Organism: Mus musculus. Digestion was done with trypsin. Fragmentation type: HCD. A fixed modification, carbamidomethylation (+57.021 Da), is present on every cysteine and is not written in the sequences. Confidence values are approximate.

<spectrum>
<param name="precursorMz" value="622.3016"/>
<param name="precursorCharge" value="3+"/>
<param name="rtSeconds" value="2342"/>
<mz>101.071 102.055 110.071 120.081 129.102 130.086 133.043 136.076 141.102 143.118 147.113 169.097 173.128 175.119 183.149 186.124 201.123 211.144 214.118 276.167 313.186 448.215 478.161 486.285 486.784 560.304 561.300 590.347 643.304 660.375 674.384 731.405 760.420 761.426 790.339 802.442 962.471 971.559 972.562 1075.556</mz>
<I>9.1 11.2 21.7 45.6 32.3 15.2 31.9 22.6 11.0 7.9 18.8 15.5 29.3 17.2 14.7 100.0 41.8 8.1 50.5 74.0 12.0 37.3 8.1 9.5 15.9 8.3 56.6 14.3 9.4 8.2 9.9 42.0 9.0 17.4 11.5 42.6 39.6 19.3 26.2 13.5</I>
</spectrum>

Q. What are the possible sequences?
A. NVVSENM(ox)LCAGIIGDTR 99%

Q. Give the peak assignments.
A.
175.119 → y1
276.167 → y2
448.215 → y4
561.300 → y5
674.384 → y6
731.405 → y7
802.442 → y8
962.471 → y9
1075.556 → y10
214.118 → b2
313.186 → b3
643.304 → b6
790.339 → b7
186.124 → a2
478.161 → SENM(ox) internal
102.055 → immonium E
133.043 → immonium C(cam)

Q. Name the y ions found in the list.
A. y1, y2, y4, y5, y6, y7, y8, y9 and y10.

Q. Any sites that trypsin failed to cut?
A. No missed cleavages.

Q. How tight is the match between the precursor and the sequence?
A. The m/z should be 622.3012 in theory, so the error is +0.6 ppm.

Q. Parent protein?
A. Vitamin K-dependent protein C (Proc, P33587), residues 378 to 394.